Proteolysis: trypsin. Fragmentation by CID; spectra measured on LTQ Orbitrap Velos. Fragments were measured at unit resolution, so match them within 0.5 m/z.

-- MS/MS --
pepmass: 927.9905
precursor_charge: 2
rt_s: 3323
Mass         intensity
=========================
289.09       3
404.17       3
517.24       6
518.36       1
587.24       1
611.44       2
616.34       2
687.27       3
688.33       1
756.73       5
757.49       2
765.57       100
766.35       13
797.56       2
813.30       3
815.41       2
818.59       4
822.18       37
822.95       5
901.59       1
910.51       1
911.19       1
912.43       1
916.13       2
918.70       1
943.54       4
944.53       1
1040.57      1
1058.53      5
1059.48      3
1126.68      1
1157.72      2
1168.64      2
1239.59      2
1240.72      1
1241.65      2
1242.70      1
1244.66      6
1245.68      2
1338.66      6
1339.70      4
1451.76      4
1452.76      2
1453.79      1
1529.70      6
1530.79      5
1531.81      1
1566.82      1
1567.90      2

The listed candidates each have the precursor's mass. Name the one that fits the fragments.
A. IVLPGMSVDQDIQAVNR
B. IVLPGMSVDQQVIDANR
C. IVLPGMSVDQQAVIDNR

C fits best. Totals of matched b and y ions: 16 for A, 17 for B and 22 for C.

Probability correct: 99%
Annotated peaks:
289.09  y(2)+
404.17  y(3)+
517.24  y(4)+
518.36  y(4)+ isotope
616.34  y(5)+
687.27  y(6)+
688.33  y(6)+ isotope
765.57  y(14)++
815.41  y(7)+
822.18  y(15)++
912.43  b(9)+
943.54  y(8)+
944.53  y(8)+ isotope
1058.53  y(9)+
1059.48  y(9)+ isotope
1168.64  b(11)+
1239.59  b(12)+
1240.72  b(12)+ isotope
1244.66  y(11)+
1245.68  y(11)+ isotope
1338.66  b(13)+
1339.70  b(13)+ isotope
1451.76  b(14)+
1452.76  b(14)+ isotope
1529.70  y(14)+
1530.79  y(14)+ isotope
1566.82  b(15)+